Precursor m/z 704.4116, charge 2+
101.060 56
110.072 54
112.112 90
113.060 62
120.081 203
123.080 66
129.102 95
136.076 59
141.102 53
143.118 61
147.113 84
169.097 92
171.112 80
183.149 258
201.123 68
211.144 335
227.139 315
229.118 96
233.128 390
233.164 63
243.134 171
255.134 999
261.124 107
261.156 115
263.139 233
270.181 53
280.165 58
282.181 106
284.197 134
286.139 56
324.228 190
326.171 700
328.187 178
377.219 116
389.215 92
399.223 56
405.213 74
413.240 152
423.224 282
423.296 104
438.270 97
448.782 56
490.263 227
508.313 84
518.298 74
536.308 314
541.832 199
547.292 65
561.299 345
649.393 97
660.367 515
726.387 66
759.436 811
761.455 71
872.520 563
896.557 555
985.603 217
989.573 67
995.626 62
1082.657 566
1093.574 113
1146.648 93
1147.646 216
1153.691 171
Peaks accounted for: 147.113 is y_1 +K | 261.156 is y_3 +GG | 389.215 is y_4 +Q | 490.263 is y_5 +T | 561.299 is y_6 +A | 660.367 is y_7 +V | 759.436 is y_8 +V | 872.520 is y_9 +I | 985.603 is y_10 +L | 1082.657 is y_11 +P | 541.832 is y_11(2+) | 1153.691 is y_12 +A | 255.134 is b_2 +(+26)-LD | 326.171 is b_3 +A | 423.224 is b_4 +P | 536.308 is b_5 +L | 649.393 is b_6 +I | 129.102 is y_1-H2O | 405.213 is b_4-H2O | 518.298 is b_5-H2O | 112.112 is a_1 | 227.139 is a_2 | 508.313 is a_5 | 141.102 is int AP-CO | 143.118 is int VA-CO | 169.097 is int AP | 171.112 is int VA | 183.149 is int PL-CO | 211.144 is int PL | 270.181 is int VVA | 282.181 is int APL | 324.228 is int PLI | 423.296 is int PLIV
Best match: (+26)-LDAPLIVVATQGGK, fairly high, 85%
Calculated monoisotopic mass: 1406.8133 Da
Precursor mass error: -3.3 ppm
Backbone bonds with an ion: 11 of 13
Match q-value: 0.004
Residues the ladder does not order: L1-D2

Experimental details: Enzymatic digestion was performed using trypsin. Spectra were recorded on Orbitrap Exploris 480 using HCD fragmentation.